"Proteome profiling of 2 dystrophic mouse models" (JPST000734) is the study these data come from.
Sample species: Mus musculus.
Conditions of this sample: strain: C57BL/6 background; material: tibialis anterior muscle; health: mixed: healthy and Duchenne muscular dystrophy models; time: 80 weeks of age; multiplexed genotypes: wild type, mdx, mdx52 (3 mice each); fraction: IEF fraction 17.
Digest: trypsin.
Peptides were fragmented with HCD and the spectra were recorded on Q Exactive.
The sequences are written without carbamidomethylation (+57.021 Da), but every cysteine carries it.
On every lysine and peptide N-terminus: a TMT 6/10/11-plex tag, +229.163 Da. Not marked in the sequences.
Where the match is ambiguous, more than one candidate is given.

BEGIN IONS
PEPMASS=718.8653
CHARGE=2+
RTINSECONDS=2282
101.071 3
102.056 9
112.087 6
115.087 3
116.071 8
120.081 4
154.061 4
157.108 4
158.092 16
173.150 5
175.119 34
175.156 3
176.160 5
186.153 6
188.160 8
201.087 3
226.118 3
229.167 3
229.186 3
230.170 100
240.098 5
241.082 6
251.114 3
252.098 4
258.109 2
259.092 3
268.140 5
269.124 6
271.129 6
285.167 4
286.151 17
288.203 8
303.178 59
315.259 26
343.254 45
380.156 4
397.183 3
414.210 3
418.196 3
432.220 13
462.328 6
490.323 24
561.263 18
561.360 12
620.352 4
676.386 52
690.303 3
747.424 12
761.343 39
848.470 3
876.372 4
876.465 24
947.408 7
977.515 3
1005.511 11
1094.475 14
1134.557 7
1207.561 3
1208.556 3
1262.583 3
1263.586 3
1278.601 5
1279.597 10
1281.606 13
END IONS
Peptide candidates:
#1 LFADAEEEQR | 99%
Mods: only the fixed ones
Molecular formula: C59[13C]4H98N15[15N]O22
Calculated monoisotopic mass: 1435.7146 Da
Precursor error: +1.0 ppm
Backbone bonds with an ion: 9 of 9
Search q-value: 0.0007
Protein match: Vesicle-fusing ATPase (Nsf, P46460)
Position in protein: 305-314
Taxon: Mus musculus
Neutral mass: 1435.716 Da
Order not fixed by the main ion series: none
Marked peaks:
101.071  immonium Q
102.056  immonium E
112.087  immonium R-NH3
120.081  immonium F
157.108  y1-H2O
158.092  y1-NH3
175.119  y1
201.087  internal AE
230.170  cleaved tag
240.098  internal EQ-H2O
241.082  internal EE-H2O
258.109  internal EQ
259.092  internal EE
285.167  y2-H2O
286.151  y2-NH3
303.178  y2
315.259  a1
343.254  b1
414.210  y3-H2O
432.220  y3
462.328  a2
490.323  b2
561.263  y4
561.360  b3
676.386  b4
690.303  y5
747.424  b5
761.343  y6
848.470  a6
876.372  y7
876.465  b6
947.408  y8
977.515  a7
1005.511  b7
1094.475  y9
1134.557  b8